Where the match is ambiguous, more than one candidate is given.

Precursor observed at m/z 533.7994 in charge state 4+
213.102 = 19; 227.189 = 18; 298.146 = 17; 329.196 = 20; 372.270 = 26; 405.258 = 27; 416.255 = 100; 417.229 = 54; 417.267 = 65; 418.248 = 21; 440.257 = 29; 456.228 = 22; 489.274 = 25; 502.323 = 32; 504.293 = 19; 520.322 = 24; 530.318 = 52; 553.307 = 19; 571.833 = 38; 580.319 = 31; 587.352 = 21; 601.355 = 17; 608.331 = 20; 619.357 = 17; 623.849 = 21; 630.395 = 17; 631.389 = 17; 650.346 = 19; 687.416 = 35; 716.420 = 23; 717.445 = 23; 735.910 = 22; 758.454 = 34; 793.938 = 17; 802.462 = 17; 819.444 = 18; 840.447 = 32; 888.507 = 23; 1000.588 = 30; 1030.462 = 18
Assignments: 416.255 [y4] | 630.395 [y6] | 687.416 [y7] | 758.454 [y8] | 1000.588 [y10] | 417.229 [b3] | 530.318 [b4] | 502.323 [a4] | 405.258 [internal-KYL] | 440.257 [internal-PVDK]
Top hit: RPYIPVDKYLEAGTLPTAK
ID confidence: 0.90
Mass error: +0.4 ppm | Bonds covered: 7 of 18 | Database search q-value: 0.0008 | Order taken from the database: R1-Y3, P5-Y9, L10-E11, T14-L15, P16-K19

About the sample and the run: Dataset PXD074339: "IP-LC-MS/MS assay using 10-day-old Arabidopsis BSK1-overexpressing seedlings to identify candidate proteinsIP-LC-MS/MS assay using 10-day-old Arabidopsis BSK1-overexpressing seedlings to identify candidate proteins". Organism(s): Arabidopsis thaliana. The sample: material: seedlings; time: 10 days; extract: anti-GFP immunoprecipitation. Protein cleavage by trypsin. Spectra from timsTOF Pro, fragmentation method CID.